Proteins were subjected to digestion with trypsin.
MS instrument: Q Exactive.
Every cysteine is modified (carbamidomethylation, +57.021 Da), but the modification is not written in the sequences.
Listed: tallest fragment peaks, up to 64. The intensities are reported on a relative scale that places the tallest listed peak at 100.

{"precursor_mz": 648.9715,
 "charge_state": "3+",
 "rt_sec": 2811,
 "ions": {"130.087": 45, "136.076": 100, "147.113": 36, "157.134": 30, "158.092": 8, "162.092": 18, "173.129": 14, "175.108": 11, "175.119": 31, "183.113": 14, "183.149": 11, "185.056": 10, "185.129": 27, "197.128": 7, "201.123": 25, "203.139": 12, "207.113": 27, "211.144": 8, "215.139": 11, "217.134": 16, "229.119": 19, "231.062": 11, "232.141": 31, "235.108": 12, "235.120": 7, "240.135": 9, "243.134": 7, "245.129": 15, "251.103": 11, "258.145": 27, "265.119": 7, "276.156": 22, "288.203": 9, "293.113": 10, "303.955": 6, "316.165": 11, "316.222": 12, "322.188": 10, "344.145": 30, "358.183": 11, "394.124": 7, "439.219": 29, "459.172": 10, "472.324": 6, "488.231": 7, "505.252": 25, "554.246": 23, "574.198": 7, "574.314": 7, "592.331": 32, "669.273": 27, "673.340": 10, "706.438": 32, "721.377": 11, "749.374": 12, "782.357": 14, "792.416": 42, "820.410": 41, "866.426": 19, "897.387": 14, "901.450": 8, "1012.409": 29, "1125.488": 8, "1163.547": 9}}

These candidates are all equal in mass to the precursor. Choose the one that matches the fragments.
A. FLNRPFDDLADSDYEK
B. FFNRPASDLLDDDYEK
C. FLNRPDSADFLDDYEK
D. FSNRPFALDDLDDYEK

D - FSNRPFALDDLDDYEK. Compare the matched b and y ions: 4 for A, 8 for B, 8 for C and 14 for D.

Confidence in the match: 99%
Identified fragments: y1-NH3+ (130.087), immonium Y (136.076), y1+ (147.113), internal AL-CO (157.134), internal AL (185.129), internal LD-CO (201.123), a2+ (207.113), internal PF-CO (217.134), internal LD (229.119), internal DD (231.062), b2+ (235.108), internal PF (245.129), y2-H2O+ (258.145), internal YE-CO (265.119), y2+ (276.156), internal YE (293.113), internal PFA (316.165), internal LDD (344.145), internal SNR (358.183), internal DDY (394.124), y3+ (439.219), internal DDLD (459.172), b4+ (505.252), y4+ (554.246), y5+ (669.273), a6+ (721.377), b6+ (749.374), y6+ (782.357), a7+ (792.416), b7+ (820.410), y7+ (897.387), y8+ (1012.409), y9+ (1125.488), b10+ (1163.547)